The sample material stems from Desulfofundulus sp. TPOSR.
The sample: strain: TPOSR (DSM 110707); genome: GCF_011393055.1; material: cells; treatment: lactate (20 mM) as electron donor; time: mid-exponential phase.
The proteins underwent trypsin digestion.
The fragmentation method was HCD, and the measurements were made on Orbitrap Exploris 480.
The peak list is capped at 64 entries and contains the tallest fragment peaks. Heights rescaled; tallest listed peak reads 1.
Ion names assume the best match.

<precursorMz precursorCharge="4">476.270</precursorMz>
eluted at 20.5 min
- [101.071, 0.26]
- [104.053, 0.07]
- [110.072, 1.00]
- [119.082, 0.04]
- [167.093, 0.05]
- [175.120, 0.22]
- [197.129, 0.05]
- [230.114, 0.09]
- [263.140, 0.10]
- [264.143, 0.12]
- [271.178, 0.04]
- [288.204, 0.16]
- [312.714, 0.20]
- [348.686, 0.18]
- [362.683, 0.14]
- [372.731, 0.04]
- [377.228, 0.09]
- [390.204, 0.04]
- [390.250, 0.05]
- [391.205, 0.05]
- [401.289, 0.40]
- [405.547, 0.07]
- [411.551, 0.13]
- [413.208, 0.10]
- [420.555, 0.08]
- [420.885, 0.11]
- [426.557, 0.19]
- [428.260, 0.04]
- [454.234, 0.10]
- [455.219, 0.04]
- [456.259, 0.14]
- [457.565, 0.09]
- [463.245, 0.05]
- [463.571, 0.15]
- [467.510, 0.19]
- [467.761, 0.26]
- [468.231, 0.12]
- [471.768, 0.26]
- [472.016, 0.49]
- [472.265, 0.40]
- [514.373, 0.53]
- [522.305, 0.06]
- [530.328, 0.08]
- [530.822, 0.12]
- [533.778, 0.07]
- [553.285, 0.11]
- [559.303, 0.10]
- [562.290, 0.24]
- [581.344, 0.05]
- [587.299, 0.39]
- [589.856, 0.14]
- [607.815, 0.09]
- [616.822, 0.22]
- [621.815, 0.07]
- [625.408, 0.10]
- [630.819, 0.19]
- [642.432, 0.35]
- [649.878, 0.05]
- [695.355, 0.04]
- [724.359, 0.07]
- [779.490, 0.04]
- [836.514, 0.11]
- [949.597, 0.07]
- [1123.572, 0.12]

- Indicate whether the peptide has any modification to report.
  No, there is none to report.

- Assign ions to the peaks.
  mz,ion
110.072,H immonium
514.373,y4
472.016,parent-NH3++++
401.289,y3
472.265,parent-NH3++++ iso1
587.299,b5
642.432,y5
471.768,parent-H2O++++
101.071,Q immonium
562.290,b10++
175.120,y1
630.819,b11++
288.204,y2
463.571,b12+++
456.259,b4
362.683,b6++
589.856,y10++
468.231,b8-H2O++
1123.572,b10
530.822,y9-NH3++
420.885,b11+++
836.514,y7
553.285,b10-H2O++
625.408,y5-NH3
559.303,a5
413.208,b7++
230.114,int. TQ
533.778,b9++
949.597,y8
621.815,b11-H2O++
724.359,b6
104.053,M immonium
581.344,y10-NH3++
390.250,y6++
649.878,y11-NH3++
271.178,y2-NH3
428.260,a4
779.490,y6

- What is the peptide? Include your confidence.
  GREIMHTQLGHQLLLR
Reliability: firm

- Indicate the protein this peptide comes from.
  Translation initiation factor IF-3 (infC, A0A1M6F777, Desulfofundulus thermosubterraneus), residues 138 to 153.

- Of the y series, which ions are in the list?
  y1, y2, y3, y4, y5, y6, y7, y8 and y10.

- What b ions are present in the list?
  b4, b5, b6, b7, b9, b10, b11 and b12.